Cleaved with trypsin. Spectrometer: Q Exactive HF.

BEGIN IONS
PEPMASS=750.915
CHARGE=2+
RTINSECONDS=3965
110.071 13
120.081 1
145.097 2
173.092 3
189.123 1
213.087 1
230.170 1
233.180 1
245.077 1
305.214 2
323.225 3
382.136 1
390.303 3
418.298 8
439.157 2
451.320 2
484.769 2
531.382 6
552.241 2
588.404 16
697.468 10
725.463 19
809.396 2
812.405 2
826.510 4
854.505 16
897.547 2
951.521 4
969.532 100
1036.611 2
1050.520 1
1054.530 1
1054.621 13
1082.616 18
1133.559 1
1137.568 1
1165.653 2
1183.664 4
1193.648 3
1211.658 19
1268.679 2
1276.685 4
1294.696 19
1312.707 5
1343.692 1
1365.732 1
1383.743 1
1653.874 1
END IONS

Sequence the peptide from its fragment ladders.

For precursor m/z 750.915 and charge 2+: neutral mass 1499.815 Da.

Starting from a proton (1.007), the b series reads from the N-terminus:
b1 418.298: +417.291 = L/I with the terminal +304.21
b2 531.382: +113.084 = L/I
b3 588.404: +57.022 = G
b4 725.463: +137.059 = H
b5 854.505: +129.042 = E
b6 969.532: +115.027 = D
b7 1082.616: +113.084 = L/I
b8 1211.658: +129.042 = E
b9 1312.707: +101.049 = T
b10 1383.743: +71.036 = A
Beyond the last b ion, up to the whole peptide (MH+, less water): 99.07 = V

Calculated mass 1499.816 Da; matched peptide [TMTpro]-IIGHEDLETAV. The masses do not tell L from I, so that choice is not read from the ladders.

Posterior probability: 0.99
Annotation:
| m/z | ion |
|---|---|
| 189.123 | y2 |
| 418.298 | b1 |
| 531.382 | b2 |
| 588.404 | b3 |
| 725.463 | b4 |
| 854.505 | b5 |
| 969.532 | b6 |
| 1082.616 | b7 |
| 1211.658 | b8 |
| 1312.707 | b9 |
| 1383.743 | b10 |
| 951.521 | b6-18 |
| 1193.648 | b8-18 |
| 1294.696 | b9-18 |
| 1365.732 | b10-18 |
| 390.303 | a1 |
| 697.468 | a4 |
| 826.510 | a5 |
| 1054.621 | a7 |
| 1183.664 | a8 |
| 145.097 | int(TA-28) |
| 173.092 | int(TA) |
| 245.077 | int(ED) |
| 382.136 | int(HED) |
| 439.157 | int(GHED) |
| 110.071 | Imm-H |
| 305.214 | cleaved tag |